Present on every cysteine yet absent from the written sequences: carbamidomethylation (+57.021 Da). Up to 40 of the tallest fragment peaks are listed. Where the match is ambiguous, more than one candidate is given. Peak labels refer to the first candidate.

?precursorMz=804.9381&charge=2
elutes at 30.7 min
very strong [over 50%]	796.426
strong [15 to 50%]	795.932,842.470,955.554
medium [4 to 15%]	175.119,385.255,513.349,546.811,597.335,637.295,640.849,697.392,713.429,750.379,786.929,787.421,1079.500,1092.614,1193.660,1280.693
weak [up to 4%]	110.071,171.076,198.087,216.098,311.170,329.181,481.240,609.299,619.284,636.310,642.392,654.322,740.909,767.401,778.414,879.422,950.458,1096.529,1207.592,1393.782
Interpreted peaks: y1 +R (175.12) | y3 +PL (385.26) | y4 +K (513.35) | y5 +E (642.39) | y6 +A (713.43) | y7 +E (842.47) | y8 +L (955.55) | y9 +H (1092.61) | y9++ (546.81) | y10 +T (1193.66) | y10++ (597.34) | y11 +S (1280.69) | y11++ (640.85) | y12 +L (1393.78) | y12++ (697.39) | y13++ +S (740.91) | b2 +QS (216.10) | b3 +L (329.18) | b6 +STH (654.32) | b7 +L (767.40) | b10 +EAE (1096.53) | b2-H2O (198.09) | b3-H2O (311.17) | b6-H2O (636.31) | b6-NH3 (637.30) | b7-NH3 (750.38) | b8-NH3 (879.42) | b9-NH3 (950.46) | b10-NH3 (1079.50) | b11-NH3 (1207.59) | p-H2O++ (795.93) | p-NH3++ (796.43) | int(THLE) (481.24) | H immonium (110.07)
Potential peptides: {"QSLSTHLEAEKPLR": "firm, 99%"}
Mods: none | Precursor mass error: -0.9 ppm | Organism: Homo sapiens | Precursor neutral mass: 1607.862 Da | Order not fixed by the main ion series: P12-L13

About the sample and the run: Biological source: Homo sapiens. The proteins had been digested by trypsin. Frag. method: HCD.